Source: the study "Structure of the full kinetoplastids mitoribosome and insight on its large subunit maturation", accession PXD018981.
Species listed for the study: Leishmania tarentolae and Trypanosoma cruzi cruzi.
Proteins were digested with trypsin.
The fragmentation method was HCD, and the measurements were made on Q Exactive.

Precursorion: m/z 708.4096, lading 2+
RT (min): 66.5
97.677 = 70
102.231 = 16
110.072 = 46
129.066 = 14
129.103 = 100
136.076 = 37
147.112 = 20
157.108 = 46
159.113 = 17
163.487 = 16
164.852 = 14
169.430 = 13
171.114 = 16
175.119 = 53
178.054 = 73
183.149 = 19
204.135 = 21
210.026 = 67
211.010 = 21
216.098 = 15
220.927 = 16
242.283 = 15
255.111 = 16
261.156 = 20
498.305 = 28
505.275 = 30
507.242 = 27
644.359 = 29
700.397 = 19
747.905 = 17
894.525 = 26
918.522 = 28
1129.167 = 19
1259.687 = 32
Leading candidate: RIVEGSRLPFGGK (almost certain)
Modified residues: none; Calculated monoisotopic mass: 1414.8045 Da; Precursor mass error: +0.1 ppm; Intensity explained: 30%; Backbone bonds with an ion: 6 of 12; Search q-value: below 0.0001; From protein: Uncharacterized protein (LtaPh_1612200, A0A640KCQ4); Location: 993-1005; Organism: Leishmania tarentolae; Order taken from the database: I2-E4, G5-L8, P9-F10
Matched peaks:
* 147.112 = y1
* 204.135 = y2
* 261.156 = y3
* 505.275 = y5
* 918.522 = y9
* 1259.687 = y12
* 498.305 = b4
* 129.103 = y1-H2O
* 894.525 = b8-NH3